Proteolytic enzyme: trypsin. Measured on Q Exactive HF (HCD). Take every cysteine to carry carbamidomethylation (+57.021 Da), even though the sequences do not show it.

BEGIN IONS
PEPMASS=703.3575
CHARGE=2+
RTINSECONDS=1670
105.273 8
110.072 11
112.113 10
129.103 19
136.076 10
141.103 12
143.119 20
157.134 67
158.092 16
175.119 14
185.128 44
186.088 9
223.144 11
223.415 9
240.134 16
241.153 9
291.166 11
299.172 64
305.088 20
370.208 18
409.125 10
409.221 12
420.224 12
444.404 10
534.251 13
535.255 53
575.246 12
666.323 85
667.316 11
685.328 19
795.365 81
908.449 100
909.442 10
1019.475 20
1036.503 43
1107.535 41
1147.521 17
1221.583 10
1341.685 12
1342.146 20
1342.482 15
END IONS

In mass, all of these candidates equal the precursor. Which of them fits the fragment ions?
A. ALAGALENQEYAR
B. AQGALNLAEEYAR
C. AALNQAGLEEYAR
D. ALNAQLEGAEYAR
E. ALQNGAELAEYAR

The answer is D.

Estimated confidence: 0.99
Identified fragments:
| m/z | ion |
|---|---|
| 175.119 | y1 |
| 409.221 | y3 |
| 666.323 | y6 |
| 795.365 | y7 |
| 908.449 | y8 |
| 1036.503 | y9 |
| 1107.535 | y10 |
| 1221.583 | y11 |
| 185.128 | b2 |
| 299.172 | b3 |
| 370.208 | b4 |
| 158.092 | y1-NH3 |
| 1019.475 | y9-NH3 |
| 157.134 | a2 |
| 186.088 | NA internal |
| 136.076 | immonium Y |